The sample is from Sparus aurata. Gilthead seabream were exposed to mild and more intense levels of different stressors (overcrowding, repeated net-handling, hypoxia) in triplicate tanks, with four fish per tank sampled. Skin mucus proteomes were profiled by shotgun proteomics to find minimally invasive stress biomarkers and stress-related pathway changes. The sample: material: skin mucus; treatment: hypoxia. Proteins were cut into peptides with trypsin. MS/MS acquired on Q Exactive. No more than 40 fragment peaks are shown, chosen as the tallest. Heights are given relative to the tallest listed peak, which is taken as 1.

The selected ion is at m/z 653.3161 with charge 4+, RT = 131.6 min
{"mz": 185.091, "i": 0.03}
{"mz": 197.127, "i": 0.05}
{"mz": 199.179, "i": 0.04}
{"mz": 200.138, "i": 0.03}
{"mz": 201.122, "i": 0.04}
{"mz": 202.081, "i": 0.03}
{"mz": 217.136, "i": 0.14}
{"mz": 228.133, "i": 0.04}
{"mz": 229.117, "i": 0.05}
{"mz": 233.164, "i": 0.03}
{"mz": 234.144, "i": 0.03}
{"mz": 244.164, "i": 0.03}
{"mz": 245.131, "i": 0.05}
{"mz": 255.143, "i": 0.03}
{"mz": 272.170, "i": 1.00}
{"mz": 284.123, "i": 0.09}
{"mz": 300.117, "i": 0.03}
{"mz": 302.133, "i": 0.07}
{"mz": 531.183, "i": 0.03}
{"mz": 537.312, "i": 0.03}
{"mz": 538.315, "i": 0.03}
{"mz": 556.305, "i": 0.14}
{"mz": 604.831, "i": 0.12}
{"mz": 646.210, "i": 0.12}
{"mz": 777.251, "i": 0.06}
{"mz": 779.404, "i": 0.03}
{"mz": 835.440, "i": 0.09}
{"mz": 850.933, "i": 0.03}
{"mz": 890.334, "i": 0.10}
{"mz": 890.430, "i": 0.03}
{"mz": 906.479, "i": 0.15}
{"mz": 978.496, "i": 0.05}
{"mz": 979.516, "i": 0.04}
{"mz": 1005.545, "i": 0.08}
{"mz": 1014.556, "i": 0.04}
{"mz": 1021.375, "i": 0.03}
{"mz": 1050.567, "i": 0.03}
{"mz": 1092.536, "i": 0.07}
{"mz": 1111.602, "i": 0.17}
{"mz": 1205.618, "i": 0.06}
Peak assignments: 272.170 y2 | 217.136 a2 | 646.210 int(PSDC[+57.0215]AD) | 890.334 b8 | 229.117 int(ID) | 245.131 b2 | 201.122 int(ID-CO) | 228.133 int(LN) | 1021.375 b9 | 1050.567 y10 | 300.117 int(PSD) | 200.138 int(LN-CO) | 255.143 y2-NH3 | 531.183 int(PSDC[+57.0215]A) | 185.091 int(PS)
Ranking:
1. IMPSDC[+57.0215]ADMLLNAQAATGHIIDPR, probability 90%
Modified residues: carbamidomethylation on C6
Error: -1.8 ppm
Bond coverage: 5 of 23
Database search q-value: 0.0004
Precursor neutral mass: 2609.235 Da
Order taken from the database: I1-M2, P3-D8, L10-Q14, A15-D22, P23-R24